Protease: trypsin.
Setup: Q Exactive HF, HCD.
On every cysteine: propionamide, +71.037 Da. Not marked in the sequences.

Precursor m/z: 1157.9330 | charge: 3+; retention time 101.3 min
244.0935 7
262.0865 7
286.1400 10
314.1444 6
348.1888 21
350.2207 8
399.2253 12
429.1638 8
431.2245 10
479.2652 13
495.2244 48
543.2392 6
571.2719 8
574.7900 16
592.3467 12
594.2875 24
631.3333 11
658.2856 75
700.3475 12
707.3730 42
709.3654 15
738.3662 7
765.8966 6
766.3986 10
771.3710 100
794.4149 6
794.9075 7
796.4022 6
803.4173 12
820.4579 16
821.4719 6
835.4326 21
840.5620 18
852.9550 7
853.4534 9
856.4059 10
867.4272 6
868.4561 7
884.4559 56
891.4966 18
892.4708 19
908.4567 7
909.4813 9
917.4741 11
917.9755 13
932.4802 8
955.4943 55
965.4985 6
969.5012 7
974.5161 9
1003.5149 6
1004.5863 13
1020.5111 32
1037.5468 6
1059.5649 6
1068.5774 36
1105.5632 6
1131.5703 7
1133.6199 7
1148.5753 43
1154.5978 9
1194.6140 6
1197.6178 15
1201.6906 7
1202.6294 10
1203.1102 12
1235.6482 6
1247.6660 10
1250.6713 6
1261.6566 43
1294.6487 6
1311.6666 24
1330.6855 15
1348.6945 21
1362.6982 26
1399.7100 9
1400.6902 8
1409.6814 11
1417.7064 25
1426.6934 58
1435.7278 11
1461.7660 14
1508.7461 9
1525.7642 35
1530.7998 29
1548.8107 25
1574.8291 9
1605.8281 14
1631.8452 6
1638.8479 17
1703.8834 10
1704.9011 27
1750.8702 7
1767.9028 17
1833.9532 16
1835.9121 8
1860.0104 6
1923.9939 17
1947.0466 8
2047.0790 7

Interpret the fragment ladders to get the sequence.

The neutral mass is 3470.777 Da for the 3+ precursor at m/z 1157.9330.

We read the y series from the C-terminus, starting from water plus a proton (19.018):
y 348.1888: +329.1710 = a gap, not read here
y 495.2244: +147.0356 = M(+15.99)
y 658.2856: +163.0612 = Y
y 771.3710: +113.0854 = L/I
y 884.4559: +113.0849 = L/I
y 955.4943: +71.0384 = A
y 1068.5774: +113.0831 = L/I
y 1197.6178: +129.0404 = E
y 1311.6666: +114.0488 = N
y 1426.6934: +115.0268 = D
y 1525.7642: +99.0708 = V
y 1638.8479: +113.0837 = L/I
y 1767.9028: +129.0549 = E
y 1923.9939: +156.0911 = a gap that fits R, or G + V (order open)
Remainder from the last y ion to MH+: 1547.79 = a gap, not read here

The b series is read from the N-terminus and starts from a proton (1.007):
b 350.2207: +349.2134 = a gap, not read here
b 479.2652: +129.0445 = E
b 592.3467: +113.0815 = L/I
b 707.3730: +115.0263 = D
b 835.4326: +128.0596 = Q
b 1020.5111: +185.0785 = a gap that fits A + N, or G + Q (order open)
b 1148.5753: +128.0642 = Q
b 1261.6566: +113.0813 = L/I
b 1348.6945: +87.0379 = S
b 1435.7278: +87.0333 = S
b 1548.8107: +113.0829 = L/I
b 1605.8281: +57.0174 = G
b 1704.9011: +99.0730 = V
b 1833.9532: +129.0521 = E
b 1947.0466: +113.0934 = L/I

Partial sequence: [349.2134]ELDQ[185.0785]QLSSLGVELVDNELALLYM(ox)[329.1710]. Mass does not tell L from I, so L stands for either.

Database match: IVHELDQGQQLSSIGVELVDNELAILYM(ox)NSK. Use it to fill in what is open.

349.2134 = IVH (calculated 349.211)
185.0785 = GQ (calculated 185.080)
329.1710 = NSK (calculated 329.170)
The peptide's calculated mass is 3470.760 Da.

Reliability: 0.99
Marked peaks:
348.19: y3
495.22: y4
658.29: y5
771.37: y6
884.46: y7
955.49: y8
1068.58: y9
1197.62: y10
1311.67: y11
1426.69: y12
1525.76: y13
1638.85: y14
1767.90: y15
1923.99: y17
350.22: b3
479.27: b4
592.35: b5
707.37: b6
835.43: b7
1020.51: b9
1148.58: b10
574.79: b10²⁺
1261.66: b11
631.33: b11²⁺
1348.69: b12
1435.73: b13
1548.81: b14
1605.83: b15
803.42: b15²⁺
1704.90: b16
852.96: b16²⁺
1833.95: b17
917.47: b17²⁺
1947.05: b18
431.22: y4-CH4SO
594.29: y5-CH4SO
820.46: y7-CH4SO
867.43: y7-NH3
891.50: y8-CH4SO
1004.59: y9-CH4SO
1133.62: y10-CH4SO
1247.67: y11-CH4SO
1362.70: y12-CH4SO
1409.68: y12-NH3
1461.77: y13-CH4SO
1508.75: y13-NH3
1703.88: y15-CH4SO
1750.87: y15-NH3
1330.69: b12-H2O
1417.71: b13-H2O
709.37: b13-H2O²⁺
1530.80: b14-H2O
765.90: b14-H2O²⁺
766.40: b14-NH3²⁺
794.41: b15-H2O²⁺
794.91: b15-NH3²⁺
908.46: b17-H2O²⁺
965.50: b18-NH3²⁺
244.09: int. DQ
262.09: int. M(ox)N
286.14: int. GVE
314.14: int. QGQ
399.23: int. IGVE
853.45: b16²⁺ M+1
917.98: b17²⁺ M+1